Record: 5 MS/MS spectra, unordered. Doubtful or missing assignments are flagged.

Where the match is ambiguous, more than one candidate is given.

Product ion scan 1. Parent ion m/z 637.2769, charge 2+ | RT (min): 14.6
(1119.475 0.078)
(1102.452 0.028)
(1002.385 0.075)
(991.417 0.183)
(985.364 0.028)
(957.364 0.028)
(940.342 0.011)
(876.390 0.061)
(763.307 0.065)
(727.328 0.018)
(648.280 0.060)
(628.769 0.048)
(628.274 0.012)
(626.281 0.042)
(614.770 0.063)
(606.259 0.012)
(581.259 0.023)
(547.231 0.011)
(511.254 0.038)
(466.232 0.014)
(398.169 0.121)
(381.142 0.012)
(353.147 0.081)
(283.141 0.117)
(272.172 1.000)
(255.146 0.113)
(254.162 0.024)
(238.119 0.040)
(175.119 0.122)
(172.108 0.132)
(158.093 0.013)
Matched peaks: 158.09 -> y1-17; 175.12 -> y1; 254.16 -> y2-18; 255.15 -> y2-17; 272.17 -> y2; 626.28 -> b5; 628.27 -> p-18(2+); 628.77 -> p-17(2+); 648.28 -> y5; 985.36 -> b8-17; 1002.39 -> b8
Proposed peptide: C(cam)KHEANM(ox)DPR [fairly high, 90%]
Chemical formula: C49H80N18O18S2; Precursor neutral mass: 1272.539 Da

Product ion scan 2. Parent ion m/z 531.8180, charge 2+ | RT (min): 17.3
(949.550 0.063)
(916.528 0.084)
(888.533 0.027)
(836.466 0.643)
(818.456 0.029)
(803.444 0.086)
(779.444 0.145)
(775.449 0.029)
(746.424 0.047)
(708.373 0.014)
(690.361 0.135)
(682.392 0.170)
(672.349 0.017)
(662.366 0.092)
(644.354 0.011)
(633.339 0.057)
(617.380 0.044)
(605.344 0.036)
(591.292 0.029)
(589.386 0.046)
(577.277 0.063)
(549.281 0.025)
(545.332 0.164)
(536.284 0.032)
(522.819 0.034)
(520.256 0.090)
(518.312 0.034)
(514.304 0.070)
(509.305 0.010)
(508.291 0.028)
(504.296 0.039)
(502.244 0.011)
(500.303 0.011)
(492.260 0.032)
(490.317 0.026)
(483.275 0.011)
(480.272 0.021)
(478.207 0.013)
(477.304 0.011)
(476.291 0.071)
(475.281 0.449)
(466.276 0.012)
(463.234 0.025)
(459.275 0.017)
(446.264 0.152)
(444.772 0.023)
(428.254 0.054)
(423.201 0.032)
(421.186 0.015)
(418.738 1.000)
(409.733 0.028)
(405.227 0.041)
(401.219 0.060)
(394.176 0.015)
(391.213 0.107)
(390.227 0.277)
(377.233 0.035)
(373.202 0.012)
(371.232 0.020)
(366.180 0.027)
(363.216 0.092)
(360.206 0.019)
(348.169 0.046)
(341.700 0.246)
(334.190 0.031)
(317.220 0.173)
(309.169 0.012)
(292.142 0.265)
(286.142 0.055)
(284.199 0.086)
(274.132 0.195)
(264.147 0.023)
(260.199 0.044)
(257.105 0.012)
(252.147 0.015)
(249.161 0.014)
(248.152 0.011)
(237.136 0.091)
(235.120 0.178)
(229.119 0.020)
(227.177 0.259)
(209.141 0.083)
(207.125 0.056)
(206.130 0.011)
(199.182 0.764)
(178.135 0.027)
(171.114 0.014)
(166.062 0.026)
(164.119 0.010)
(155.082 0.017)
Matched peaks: 155.08 -> int. GP; 171.11 -> int. LG; 199.18 -> a2; 207.13 -> int. PH-28; 209.14 -> int. HV-28; 227.18 -> b2; 229.12 -> int. VE; 235.12 -> int. PH; 237.14 -> int. HV; 260.20 -> y2; 284.20 -> b3; 286.14 -> int. VEG; 292.14 -> int. GPH; 317.22 -> y3; 334.19 -> int. PHV; 341.70 -> y6(2+); 348.17 -> int. HVE-18; 366.18 -> int. HVE; 390.23 -> y7(2+); 391.21 -> int. GPHV; 405.23 -> int. LGPH; 409.73 -> y8-18(2+); 418.74 -> y8(2+); 423.20 -> int. HVEG; 428.25 -> y4-18; 446.26 -> y4; 463.23 -> int. PHVE; 466.28 -> y9-18(2+); 475.28 -> y9(2+); 490.32 -> a5; 500.30 -> b5-18; 518.31 -> b5; 520.26 -> int. PHVEG; 522.82 -> p-18(2+); 545.33 -> y5; 589.39 -> a6; 617.38 -> b6; 633.34 -> int. PHVEGL; 682.39 -> y6; 746.42 -> b7; 775.45 -> a8; 779.44 -> y7; 803.44 -> b8; 818.46 -> y8-18; 836.47 -> y8; 888.53 -> a9; 916.53 -> b9; 949.55 -> y9
Proposed peptide: LLGPHVEGLK [high, 99%]
Chemical formula: C49H83N13O13; Precursor neutral mass: 1061.621 Da

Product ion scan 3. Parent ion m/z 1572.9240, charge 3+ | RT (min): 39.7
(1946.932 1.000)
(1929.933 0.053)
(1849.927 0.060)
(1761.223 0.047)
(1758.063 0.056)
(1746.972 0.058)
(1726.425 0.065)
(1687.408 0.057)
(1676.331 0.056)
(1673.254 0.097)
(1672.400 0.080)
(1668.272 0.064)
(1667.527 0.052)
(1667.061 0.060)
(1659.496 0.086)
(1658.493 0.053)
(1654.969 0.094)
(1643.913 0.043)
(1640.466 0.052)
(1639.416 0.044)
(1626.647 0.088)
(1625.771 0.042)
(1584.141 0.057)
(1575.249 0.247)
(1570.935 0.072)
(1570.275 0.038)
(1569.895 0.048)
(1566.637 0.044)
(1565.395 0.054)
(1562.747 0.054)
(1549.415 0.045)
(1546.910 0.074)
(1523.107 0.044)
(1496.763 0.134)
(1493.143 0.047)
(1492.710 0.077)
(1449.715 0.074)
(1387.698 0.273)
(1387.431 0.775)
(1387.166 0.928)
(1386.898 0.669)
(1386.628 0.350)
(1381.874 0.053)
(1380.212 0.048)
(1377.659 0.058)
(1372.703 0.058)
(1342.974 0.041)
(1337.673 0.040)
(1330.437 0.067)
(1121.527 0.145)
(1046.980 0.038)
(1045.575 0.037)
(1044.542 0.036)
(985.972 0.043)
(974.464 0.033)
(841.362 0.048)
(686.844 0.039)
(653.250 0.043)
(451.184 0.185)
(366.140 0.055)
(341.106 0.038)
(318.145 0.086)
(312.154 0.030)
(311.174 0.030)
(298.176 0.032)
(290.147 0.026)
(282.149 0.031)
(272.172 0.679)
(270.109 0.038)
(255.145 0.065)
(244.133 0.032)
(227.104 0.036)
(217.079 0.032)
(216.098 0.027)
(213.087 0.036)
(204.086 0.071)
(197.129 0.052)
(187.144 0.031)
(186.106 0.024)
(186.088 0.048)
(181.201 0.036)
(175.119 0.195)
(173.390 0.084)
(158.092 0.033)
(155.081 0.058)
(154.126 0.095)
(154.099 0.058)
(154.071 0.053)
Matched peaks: none
Proposed peptide: no confident match
Precursor neutral mass: 4715.750 Da

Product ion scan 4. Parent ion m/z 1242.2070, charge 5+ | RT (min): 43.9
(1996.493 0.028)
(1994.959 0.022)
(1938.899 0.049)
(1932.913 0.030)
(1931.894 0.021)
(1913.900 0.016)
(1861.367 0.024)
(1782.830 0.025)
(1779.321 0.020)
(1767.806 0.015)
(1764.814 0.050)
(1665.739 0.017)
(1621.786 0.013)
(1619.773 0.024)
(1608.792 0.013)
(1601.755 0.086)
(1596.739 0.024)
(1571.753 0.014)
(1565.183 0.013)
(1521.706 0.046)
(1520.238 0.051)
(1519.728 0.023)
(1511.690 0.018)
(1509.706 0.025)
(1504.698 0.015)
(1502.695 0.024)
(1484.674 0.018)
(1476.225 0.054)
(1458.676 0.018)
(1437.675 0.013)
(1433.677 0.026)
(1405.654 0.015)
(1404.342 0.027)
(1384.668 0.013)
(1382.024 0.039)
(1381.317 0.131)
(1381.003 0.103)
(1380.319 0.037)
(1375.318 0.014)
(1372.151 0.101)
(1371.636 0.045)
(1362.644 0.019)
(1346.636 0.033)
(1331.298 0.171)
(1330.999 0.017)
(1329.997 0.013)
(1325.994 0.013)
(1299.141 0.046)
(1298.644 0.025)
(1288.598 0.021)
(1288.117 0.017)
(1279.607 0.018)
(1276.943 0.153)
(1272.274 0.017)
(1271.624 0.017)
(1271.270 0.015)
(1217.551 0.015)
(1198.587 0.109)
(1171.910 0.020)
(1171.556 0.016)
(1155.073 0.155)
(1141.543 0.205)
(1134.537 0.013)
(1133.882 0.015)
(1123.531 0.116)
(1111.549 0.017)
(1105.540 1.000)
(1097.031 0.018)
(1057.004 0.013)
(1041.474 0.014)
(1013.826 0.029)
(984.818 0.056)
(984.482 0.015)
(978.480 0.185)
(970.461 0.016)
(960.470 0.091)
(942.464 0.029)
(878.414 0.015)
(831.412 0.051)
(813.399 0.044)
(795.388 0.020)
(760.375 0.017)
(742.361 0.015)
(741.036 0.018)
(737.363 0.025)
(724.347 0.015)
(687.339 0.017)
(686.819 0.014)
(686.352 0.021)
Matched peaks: none
Proposed peptide: no confident match
Precursor neutral mass: 6205.999 Da

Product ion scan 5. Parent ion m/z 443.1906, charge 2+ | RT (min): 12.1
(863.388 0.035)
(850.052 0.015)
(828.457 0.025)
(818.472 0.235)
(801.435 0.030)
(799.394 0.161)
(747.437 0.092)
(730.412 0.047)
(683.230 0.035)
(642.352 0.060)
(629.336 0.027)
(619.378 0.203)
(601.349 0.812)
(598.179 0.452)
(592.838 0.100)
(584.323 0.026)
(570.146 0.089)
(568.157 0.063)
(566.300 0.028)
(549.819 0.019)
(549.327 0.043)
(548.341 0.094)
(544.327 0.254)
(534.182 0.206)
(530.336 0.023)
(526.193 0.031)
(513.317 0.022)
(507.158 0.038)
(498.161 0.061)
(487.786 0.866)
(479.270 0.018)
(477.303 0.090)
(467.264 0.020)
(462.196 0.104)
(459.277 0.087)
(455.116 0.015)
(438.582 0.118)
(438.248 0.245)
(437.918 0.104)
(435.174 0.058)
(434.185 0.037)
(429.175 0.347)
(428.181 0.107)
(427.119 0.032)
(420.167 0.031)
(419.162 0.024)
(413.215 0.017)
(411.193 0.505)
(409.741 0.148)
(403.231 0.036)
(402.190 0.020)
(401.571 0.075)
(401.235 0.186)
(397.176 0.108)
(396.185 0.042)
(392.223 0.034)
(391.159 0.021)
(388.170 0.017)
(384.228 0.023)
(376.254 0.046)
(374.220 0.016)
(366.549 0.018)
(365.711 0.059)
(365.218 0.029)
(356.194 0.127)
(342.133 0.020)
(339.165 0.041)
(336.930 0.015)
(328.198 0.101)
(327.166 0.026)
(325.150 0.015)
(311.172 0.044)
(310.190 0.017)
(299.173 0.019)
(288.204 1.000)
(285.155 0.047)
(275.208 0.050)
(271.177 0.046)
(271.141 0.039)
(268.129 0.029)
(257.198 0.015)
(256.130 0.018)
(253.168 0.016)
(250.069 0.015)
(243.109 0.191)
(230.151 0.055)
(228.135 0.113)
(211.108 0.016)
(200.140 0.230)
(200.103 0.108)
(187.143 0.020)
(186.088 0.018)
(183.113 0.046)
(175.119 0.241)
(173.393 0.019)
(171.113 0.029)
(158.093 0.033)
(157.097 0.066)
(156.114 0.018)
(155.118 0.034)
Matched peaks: none
Proposed peptide: unknown
Precursor neutral mass: 884.367 Da

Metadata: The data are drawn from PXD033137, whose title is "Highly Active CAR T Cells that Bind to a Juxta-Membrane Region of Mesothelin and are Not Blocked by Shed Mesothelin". Sample: Homo sapiens. The study maps the protease cleavage sites that release shed mesothelin (MSLN) from cells, to support an antibody and CAR T cells that bind the juxta-membrane region. Shed MSLN was immunoaffinity-purified from patient ascites, fractionated and trypsin-digested to identify its C-terminal ends by LC-MS. Shed MSLN isolated from ascites on an SS1P immunotoxin anti-MSLN affinity column (NHS-Sepharose), eluted at pH 3.0, fractionated, trypsin digested; LC-MS/MS on Orbitrap Fusion. Digest: trypsin. The data come from Orbitrap Fusion.